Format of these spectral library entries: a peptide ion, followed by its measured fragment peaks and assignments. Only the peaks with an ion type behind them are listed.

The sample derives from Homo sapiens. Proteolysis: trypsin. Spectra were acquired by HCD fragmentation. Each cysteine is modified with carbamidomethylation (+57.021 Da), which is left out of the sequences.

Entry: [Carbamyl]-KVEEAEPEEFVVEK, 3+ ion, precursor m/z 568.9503
120.081 ... 33 "immonium F"
127.086 ... 20 "b2-H2O^2+"
129.102 ... 48 "y1-H2O"
130.087 ... 17 "y1-NH3"
144.113 ... 17 "a1"
147.113 ... 32 "y1"
199.107 ... 26 "internal EP-CO"
201.087 ... 15 "internal EA"
227.102 ... 40 "internal EP"
254.150 ... 17 "b2-NH3"
258.144 ... 27 "y2-H2O"
259.092 ... 14 "internal EE"
271.176 ... 14 "b2"
276.152 ... 18 "y2"
330.130 ... 26 "internal EEA"
356.143 ... 25 "internal EPE"
375.223 ... 23 "y3"
474.292 ... 13 "y4"
488.753 ... 100 "y8^2+"
503.214 ... 23 "internal PEEF"
529.263 ... 26 "b4"
583.274 ... 17 "b5-NH3"
600.294 ... 21 "b5"
602.281 ... 14 "internal PEEFV"
621.360 ... 25 "y5"
750.401 ... 40 "y6"
862.416 ... 32 "y7-NH3"
879.447 ... 30 "y7"
938.408 ... 14 "b8-NH3"
976.494 ... 41 "y8"
Estimated probability: 0.99

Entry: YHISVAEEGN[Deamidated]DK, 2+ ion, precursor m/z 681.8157
110.072 ... 21 "immonium H"
129.103 ... 40 "y1-H2O"
130.087 ... 14 "y1-NH3"
136.076 ... 26 "immonium Y"
147.113 ... 29 "y1"
201.125 ... 7 "internal IS"
251.151 ... 5 "internal HI"
262.140 ... 25 "y2"
273.135 ... 8 "a2"
301.130 ... 100 "b2"
414.215 ... 30 "b3"
434.189 ... 5 "y4"
563.236 ... 5 "y5"
600.279 ... 18 "y11^2+"
763.309 ... 8 "y7"
862.383 ... 4 "y8"
949.406 ... 21 "y9"
1062.498 ... 30 "y10"
Estimated probability: 0.99

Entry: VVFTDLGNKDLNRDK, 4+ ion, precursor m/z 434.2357
120.081 ... 100 "immonium F"
129.103 ... 18 "y1-H2O"
130.086 ... 5 "y1-NH3"
147.113 ... 6 "y1"
171.149 ... 47 "a2"
199.144 ... 13 "b2"
221.129 ... 16 "internal FT-CO"
249.122 ... 5 "internal FT"
364.150 ... 4 "internal FTD"
530.280 ... 21 "y9^2+"
532.285 ... 5 "y4"
586.823 ... 26 "y10^2+"
635.826 ... 6 "y11-NH3^2+"
644.336 ... 34 "y11^2+"
686.352 ... 7 "y12-NH3^2+"
694.861 ... 33 "y12^2+"
760.393 ... 15 "y6"
768.389 ... 7 "y13^2+"
1059.558 ... 6 "y9"
Estimated probability: 0.99